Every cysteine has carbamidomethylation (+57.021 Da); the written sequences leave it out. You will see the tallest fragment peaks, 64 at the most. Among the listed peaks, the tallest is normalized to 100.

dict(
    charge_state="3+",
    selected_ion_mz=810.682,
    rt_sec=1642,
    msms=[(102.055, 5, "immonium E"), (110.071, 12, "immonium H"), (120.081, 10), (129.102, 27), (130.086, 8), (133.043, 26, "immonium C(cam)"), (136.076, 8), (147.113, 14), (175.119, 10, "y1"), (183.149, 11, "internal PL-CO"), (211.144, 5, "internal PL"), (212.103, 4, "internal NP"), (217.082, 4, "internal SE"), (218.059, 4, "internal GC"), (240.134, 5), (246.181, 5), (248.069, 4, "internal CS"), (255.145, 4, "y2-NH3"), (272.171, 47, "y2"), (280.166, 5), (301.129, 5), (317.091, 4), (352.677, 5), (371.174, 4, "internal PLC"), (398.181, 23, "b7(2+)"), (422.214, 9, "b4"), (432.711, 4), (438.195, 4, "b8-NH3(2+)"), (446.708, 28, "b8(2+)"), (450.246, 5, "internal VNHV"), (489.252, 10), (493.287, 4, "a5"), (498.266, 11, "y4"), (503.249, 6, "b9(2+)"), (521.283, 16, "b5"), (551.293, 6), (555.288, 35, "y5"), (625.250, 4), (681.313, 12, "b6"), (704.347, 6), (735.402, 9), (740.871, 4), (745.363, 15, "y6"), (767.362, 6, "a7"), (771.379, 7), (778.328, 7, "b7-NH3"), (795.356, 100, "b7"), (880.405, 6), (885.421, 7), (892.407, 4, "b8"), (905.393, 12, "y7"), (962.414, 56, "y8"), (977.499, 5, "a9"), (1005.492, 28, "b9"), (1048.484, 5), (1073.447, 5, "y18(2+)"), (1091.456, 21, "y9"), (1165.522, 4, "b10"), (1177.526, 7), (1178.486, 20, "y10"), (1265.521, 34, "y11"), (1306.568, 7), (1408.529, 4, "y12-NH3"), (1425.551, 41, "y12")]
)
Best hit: AVNHVCNPLCSSEGCW[+3.9949]GPEPR (0.90)
Theoretical neutral mass: 2429.0311 Da
Explained intensity: 79%
Cleavages seen: 17 of 20
Protein match: Epidermal growth factor receptor (Egfr, Q01279)
Stretches of unproven order: A1-N3, P18-E19

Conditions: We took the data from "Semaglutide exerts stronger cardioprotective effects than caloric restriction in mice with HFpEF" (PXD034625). Organism: Mus musculus. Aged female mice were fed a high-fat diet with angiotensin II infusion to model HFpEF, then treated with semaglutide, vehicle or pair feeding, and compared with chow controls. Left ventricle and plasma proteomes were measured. Experimental condition: material: blood plasma. Proteins were proteolysed with trypsin. Fragmented using HCD.